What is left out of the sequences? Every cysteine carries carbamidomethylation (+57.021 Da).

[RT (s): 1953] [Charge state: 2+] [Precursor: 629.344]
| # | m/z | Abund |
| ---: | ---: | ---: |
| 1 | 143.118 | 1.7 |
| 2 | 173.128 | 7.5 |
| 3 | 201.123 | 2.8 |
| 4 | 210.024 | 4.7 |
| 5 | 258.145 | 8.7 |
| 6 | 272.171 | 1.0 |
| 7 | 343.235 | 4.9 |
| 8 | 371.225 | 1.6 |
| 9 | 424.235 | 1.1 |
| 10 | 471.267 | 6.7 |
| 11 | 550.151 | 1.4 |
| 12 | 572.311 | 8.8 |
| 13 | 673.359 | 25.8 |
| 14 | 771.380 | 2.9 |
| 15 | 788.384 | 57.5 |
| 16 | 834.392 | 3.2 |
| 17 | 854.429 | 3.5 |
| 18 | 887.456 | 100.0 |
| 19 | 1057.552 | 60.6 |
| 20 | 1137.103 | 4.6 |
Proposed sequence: SIGIVDTTGAAPR 99%
Mods: none | Molecular formula: C53H92N16O19 | Bonds covered: 8 of 12 | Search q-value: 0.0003 | Order not fixed by the main ion series: S1-I2, G9-A11, P12-R13
Fragment annotation: 173.128 a2 | 201.123 b2 | 258.145 b3 | 272.171 y2 | 343.235 a4 | 371.225 b4 | 471.267 y5 | 572.311 y6 | 673.359 y7 | 788.384 y8 | 887.456 y9 | 1057.552 y11

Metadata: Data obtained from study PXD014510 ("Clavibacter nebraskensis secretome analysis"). The sample derives from Clavibacter nebraskensis NCPPB 2581. Secretomes of a highly aggressive and a weakly aggressive Clavibacter nebraskensis strain were compared after growth in host (corn) and non-host (tomato) xylem sap. The design crosses two strains with two xylem sap media, with biological replicates, analysed by bottom-up proteomics. Conditions of this sample: material: bacterial secretome; strain: DOAB232 (weakly aggressive); medium: tomato xylem sap (non-host). The protein sample was treated with trypsin for digestion. The instrument used was Q Exactive.